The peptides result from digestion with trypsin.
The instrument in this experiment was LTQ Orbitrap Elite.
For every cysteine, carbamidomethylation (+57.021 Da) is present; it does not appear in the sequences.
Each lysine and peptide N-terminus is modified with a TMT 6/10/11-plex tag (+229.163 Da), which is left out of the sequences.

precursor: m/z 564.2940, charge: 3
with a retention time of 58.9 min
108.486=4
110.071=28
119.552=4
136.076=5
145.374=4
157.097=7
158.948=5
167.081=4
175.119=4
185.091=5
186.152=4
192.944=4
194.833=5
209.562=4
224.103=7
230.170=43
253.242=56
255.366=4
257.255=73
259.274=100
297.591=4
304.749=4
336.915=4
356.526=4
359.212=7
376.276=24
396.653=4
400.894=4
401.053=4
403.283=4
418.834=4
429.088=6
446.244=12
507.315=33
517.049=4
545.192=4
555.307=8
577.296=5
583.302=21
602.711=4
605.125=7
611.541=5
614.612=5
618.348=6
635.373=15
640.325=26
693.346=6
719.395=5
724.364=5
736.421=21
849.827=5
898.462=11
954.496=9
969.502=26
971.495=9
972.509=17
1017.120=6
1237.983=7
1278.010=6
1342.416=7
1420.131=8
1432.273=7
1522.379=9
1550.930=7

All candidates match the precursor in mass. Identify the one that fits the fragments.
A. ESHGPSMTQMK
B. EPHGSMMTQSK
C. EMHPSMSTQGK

Option A: ESHGPSMTQMK. Matched ions (b and y): 9 for A, 3 for B and 3 for C.

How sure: secure
Marked peaks: y1 (376.276); y2 (507.315); y3 (635.373); y4 (736.421); y6 (954.496); b1 (359.212); b2 (446.244); b3 (583.302); b4 (640.325); y3-NH3 (618.348); y4-NH3 (719.395); a3 (555.307); imm H (110.071); intact tag (230.170)